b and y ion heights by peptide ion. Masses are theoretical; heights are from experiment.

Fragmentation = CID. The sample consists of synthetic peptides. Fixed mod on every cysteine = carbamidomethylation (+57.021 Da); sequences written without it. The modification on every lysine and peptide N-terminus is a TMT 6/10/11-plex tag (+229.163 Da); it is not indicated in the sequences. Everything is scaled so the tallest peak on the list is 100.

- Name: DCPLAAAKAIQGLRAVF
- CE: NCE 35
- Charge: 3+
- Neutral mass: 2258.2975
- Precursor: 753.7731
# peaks
  mass=345.20, height=31 [b(1)]
  mass=452.27, height=2 [y(8)++]
  mass=492.29, height=11 [y(4)]
  mass=505.23, height=26 [b(2)]
  mass=602.28, height=4 [b(3)]
  mass=605.38, height=6 [y(5)]
  mass=643.37, height=44 [b(8)++]
  mass=662.40, height=24 [y(6)]
  mass=666.42, height=100 [y(10)++]
  mass=678.89, height=63 [b(9)++]
  mass=701.94, height=13 [y(11)++]
  mass=715.36, height=13 [b(4)]
  mass=735.43, height=57 [b(10)++]
  mass=737.46, height=24 [y(12)++]
  mass=772.98, height=9 [y(13)++]
  mass=786.40, height=22 [b(5)]
  mass=790.46, height=22 [y(7)]
  mass=799.46, height=54 [b(11)++]
  mass=827.97, height=19 [b(12)++]
  mass=829.52, height=9 [y(14)++]
  mass=857.44, height=15 [b(6)]
  mass=878.05, height=63 [y(15)++]
  mass=884.51, height=31 [b(13)++]
  mass=903.54, height=19 [y(8)]
  mass=928.48, height=9 [b(7)]
  mass=958.06, height=83 [y(16)++]
  mass=962.56, height=4 [b(14)++]
  mass=974.58, height=28 [y(9)]
  mass=998.08, height=9 [b(15)++]
  mass=1047.62, height=2 [b(16)++]
  mass=1331.84, height=4 [y(10)]
  mass=1402.87, height=4 [y(11)]
  mass=1473.91, height=4 [y(12)]
  mass=1597.91, height=2 [b(11)]

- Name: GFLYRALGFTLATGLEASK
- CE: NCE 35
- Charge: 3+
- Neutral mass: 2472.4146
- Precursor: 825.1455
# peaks
  mass=332.20, height=1 [y(4)++]
  mass=376.28, height=30 [y(1)]
  mass=417.25, height=4 [y(6)++]
  mass=433.76, height=6 [b(5)++]
  mass=434.26, height=7 [b(2)]
  mass=463.31, height=34 [y(2)]
  mass=467.77, height=1 [y(7)++]
  mass=469.28, height=4 [b(6)++]
  mass=503.29, height=3 [y(8)++]
  mass=525.82, height=5 [b(7)++]
  mass=534.34, height=59 [y(3)]
  mass=547.34, height=6 [b(3)]
  mass=554.33, height=4 [b(8)++]
  mass=559.83, height=7 [y(9)++]
  mass=610.36, height=2 [y(10)++]
  mass=627.86, height=11 [b(9)++]
  mass=663.39, height=49 [y(4)]
  mass=678.39, height=30 [b(10)++]
  mass=683.89, height=5 [y(11)++]
  mass=710.41, height=11 [b(4)]
  mass=712.40, height=11 [y(12)++]
  mass=734.93, height=40 [b(11)++]
  mass=768.95, height=62 [y(13)++]
  mass=770.45, height=93 [b(12)++]
  mass=776.47, height=30 [y(5)]
  mass=804.46, height=100 [y(14)++]
  mass=833.49, height=29 [y(6)]
  mass=849.48, height=57 [b(14)++]
  mass=866.51, height=4 [b(5)]
  mass=882.51, height=3 [y(15)++]
  mass=906.02, height=76 [b(15)++]
  mass=934.54, height=31 [y(7)]
  mass=937.55, height=2 [b(6)]
  mass=964.05, height=6 [y(16)++]
  mass=970.55, height=45 [b(16)++]
  mass=1005.58, height=43 [y(8)]
  mass=1020.59, height=7 [y(17)++]
  mass=1049.58, height=24 [b(18)++]
  mass=1050.63, height=15 [b(7)]
  mass=1094.12, height=3 [y(18)++]
  mass=1107.65, height=2 [b(8)]
  mass=1118.66, height=5 [y(9)]
  mass=1219.71, height=4 [y(10)]
  mass=1254.72, height=5 [b(9)]
  mass=1355.77, height=2 [b(10)]
  mass=1423.80, height=3 [y(12)]
  mass=1468.85, height=4 [b(11)]
  mass=1539.89, height=7 [b(12)]
  mass=1607.92, height=1 [y(14)]
  mass=1640.94, height=2 [b(13)]
  mass=1697.96, height=1 [b(14)]
  mass=1811.04, height=1 [b(15)]

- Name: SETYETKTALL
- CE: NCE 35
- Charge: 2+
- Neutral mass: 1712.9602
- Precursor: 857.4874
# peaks
  mass=317.20, height=3 [b(1)]
  mass=446.24, height=8 [b(2)]
  mass=502.81, height=1 [y(7)++]
  mass=547.29, height=5 [b(3)]
  mass=634.87, height=3 [y(9)++]
  mass=649.36, height=21 [b(7)++]
  mass=699.39, height=29 [y(10)++]
  mass=710.36, height=5 [b(4)]
  mass=735.40, height=67 [b(9)++]
  mass=774.53, height=5 [y(5)]
  mass=791.94, height=100 [b(10)++]
  mass=839.40, height=18 [b(5)]
  mass=875.58, height=11 [y(6)]
  mass=940.45, height=4 [b(6)]
  mass=1004.62, height=6 [y(7)]
  mass=1167.68, height=6 [y(8)]
  mass=1268.73, height=8 [y(9)]
  mass=1297.70, height=1 [b(7)]
  mass=1397.77, height=3 [y(10)]
  mass=1398.75, height=2 [b(8)]

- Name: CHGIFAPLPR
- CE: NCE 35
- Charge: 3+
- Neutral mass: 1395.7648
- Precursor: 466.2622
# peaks
  mass=175.12, height=3 [y(1)]
  mass=241.66, height=16 [y(4)++]
  mass=264.13, height=15 [b(2)++]
  mass=272.17, height=5 [y(2)]
  mass=277.18, height=2 [y(5)++]
  mass=292.64, height=55 [b(3)++]
  mass=349.19, height=100 [b(4)++]
  mass=350.71, height=5 [y(6)++]
  mass=385.26, height=4 [y(3)]
  mass=390.20, height=3 [b(1)]
  mass=407.25, height=2 [y(7)++]
  mass=422.72, height=65 [b(5)++]
  mass=435.76, height=5 [y(8)++]
  mass=458.24, height=71 [b(6)++]
  mass=482.31, height=99 [y(4)]
  mass=506.77, height=2 [b(7)++]
  mass=527.26, height=11 [b(2)]
  mass=553.35, height=37 [y(5)]
  mass=563.31, height=5 [b(8)++]
  mass=584.28, height=22 [b(3)]
  mass=611.83, height=2 [b(9)++]
  mass=697.37, height=11 [b(4)]
  mass=700.41, height=76 [y(6)]
  mass=813.50, height=3 [y(7)]
  mass=844.43, height=2 [b(5)]
  mass=870.52, height=3 [y(8)]
  mass=915.47, height=3 [b(6)]